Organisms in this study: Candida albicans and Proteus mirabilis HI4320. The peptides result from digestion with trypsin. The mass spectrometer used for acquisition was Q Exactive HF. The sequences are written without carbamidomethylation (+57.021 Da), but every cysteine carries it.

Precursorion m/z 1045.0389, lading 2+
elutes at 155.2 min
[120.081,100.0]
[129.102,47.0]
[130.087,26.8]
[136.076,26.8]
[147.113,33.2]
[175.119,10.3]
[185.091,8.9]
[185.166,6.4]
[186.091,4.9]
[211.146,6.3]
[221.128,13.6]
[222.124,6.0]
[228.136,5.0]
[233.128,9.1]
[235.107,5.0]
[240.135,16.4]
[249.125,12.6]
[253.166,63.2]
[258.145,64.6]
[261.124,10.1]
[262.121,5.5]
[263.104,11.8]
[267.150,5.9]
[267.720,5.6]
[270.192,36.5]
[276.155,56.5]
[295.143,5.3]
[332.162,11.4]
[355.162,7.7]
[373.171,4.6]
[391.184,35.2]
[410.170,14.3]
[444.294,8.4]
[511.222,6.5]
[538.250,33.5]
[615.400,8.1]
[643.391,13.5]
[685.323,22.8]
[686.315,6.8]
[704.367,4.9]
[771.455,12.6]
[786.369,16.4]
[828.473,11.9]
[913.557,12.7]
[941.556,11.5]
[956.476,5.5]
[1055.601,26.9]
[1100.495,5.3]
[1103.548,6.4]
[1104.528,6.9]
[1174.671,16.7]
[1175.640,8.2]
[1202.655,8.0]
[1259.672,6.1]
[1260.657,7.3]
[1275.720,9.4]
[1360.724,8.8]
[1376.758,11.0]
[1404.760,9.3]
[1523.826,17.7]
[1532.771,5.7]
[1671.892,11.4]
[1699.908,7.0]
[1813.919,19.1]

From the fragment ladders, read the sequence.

A precursor at m/z 1045.0389 with charge 2+ means a neutral mass of 2088.063 Da.

In the y series, reading runs from the C-terminus and begins at water plus a proton (19.018):
y1 147.113: +128.095 = K
y2 276.155: +129.042 = E
y3 391.184: +115.029 = D
y4 538.250: +147.066 = F
y5 685.323: +147.073 = F
y6 786.369: +101.046 = T
End of the y ladder to MH+: 1302.70 = a gap of unknown composition

The b series goes from the N-terminus, and its starting value is a proton (1.007):
b2 270.192: +269.185 = a gap that could be L/I + R
b 643.391: +373.199 = a gap of unknown composition
b 771.455: +128.064 = a gap that could be Q, or A + G
b 828.473: +57.018 = G
b 941.556: +113.083 = L/I
b 1055.601: +114.045 = N
b 1202.655: +147.054 = F
b 1404.760: +202.105 = possibly T + T
b 1813.919: +409.159 = a gap of unknown composition
From the last b ion to the whole peptide (MH+ - H2O): 257.14 = a gap that could be E + K, or R + T

Between the cleavages of b 1202.655 and y 786.369, by the precursor mass: 101.05 = T

The steps fix <269.185><373.199><128.064>GLNFTTFFDEK, where a mass stands for residues that they leave open. L stands for leucine or isoleucine, which have the same mass.

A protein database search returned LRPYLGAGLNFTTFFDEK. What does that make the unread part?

LR weighs 269.185, for the gap of 269.185.
PYL weighs 373.200, for the gap of 373.199.
GA weighs 128.059, for the gap of 128.064.
Its calculated mass is 2088.068 Da, and the precursor gives 2088.063.

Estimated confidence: 99%
Peak annotations: 120.081 = imm(F), 129.102 = y1-H2O, 130.087 = y1-NH3, 136.076 = imm(Y), 147.113 = y1, 221.128 = int. FT-CO, 228.136 = int. LN, 233.128 = int. PY-CO, 235.107 = int. FD-CO, 249.125 = int. FT, 253.166 = b2-NH3, 258.145 = y2-H2O, 261.124 = int. PY, 263.104 = int. FD, 267.150 = int. FF-CO, 270.192 = b2, 276.155 = y2, 295.143 = int. FF, 373.171 = y3-H2O, 391.184 = y3, 410.170 = int. FFD, 511.222 = int. TFFD, 538.250 = y4, 615.400 = a5, 643.391 = b5, 685.323 = y5, 771.455 = b7, 786.369 = y6, 828.473 = b8, 913.557 = a9, 941.556 = b9, 1055.601 = b10, 1174.671 = a11, 1202.655 = b11, 1404.760 = b13, 1813.919 = b16